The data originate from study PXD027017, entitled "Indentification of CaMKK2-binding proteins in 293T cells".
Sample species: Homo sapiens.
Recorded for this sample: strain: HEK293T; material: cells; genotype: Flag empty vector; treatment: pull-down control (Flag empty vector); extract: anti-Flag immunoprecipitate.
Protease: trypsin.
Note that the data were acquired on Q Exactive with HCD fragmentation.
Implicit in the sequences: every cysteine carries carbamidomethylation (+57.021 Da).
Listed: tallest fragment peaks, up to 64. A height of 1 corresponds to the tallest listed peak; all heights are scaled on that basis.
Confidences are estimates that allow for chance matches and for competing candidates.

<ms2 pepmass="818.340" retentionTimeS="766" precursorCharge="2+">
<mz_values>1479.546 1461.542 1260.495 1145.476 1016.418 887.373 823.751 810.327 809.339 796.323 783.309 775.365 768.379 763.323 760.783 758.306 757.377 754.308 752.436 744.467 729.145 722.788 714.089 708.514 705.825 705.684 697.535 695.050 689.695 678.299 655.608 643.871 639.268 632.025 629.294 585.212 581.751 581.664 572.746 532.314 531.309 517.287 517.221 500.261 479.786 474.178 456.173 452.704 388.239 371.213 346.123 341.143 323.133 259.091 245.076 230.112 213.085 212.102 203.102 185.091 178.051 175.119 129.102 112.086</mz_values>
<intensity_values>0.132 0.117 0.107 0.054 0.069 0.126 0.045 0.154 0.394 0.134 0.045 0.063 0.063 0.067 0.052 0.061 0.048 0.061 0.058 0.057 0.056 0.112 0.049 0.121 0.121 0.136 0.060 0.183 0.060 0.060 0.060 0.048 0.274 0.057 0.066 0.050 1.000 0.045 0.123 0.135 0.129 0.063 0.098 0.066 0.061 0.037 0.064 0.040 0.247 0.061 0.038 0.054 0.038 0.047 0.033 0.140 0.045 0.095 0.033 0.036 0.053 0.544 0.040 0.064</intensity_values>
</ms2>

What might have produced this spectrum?
AGTEDEEEEEEGRR
Certainty: confident

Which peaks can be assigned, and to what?
175.119 is y1 | 388.239 is y3 | 517.287 is y4 | 775.365 is y6 | 452.704 is y7++ | 517.221 is y8++ | 581.751 is y9++ | 639.268 is y10++ | 754.308 is y12++ | 230.112 is b3 | 474.178 is b5 | 1461.542 is b13 | 371.213 is y3-NH3 | 500.261 is y4-NH3 | 629.294 is y5-NH3 | 887.373 is y7-NH3 | 1016.418 is y8-NH3 | 1145.476 is y9-NH3 | 572.746 is y9-H2O++ | 1260.495 is y10-NH3 | 212.102 is b3-H2O | 341.143 is b4-H2O | 456.173 is b5-H2O | 585.212 is b6-H2O | 809.339 is p-H2O++ | 245.076 is int(ED) | 259.091 is int(EE) | 346.123 is int(TED) | 112.086 is Imm-R-NH3

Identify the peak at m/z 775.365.
For m/z 775.365, the assignment is y6: the last 6 residues (EEEGRR), charge 1+.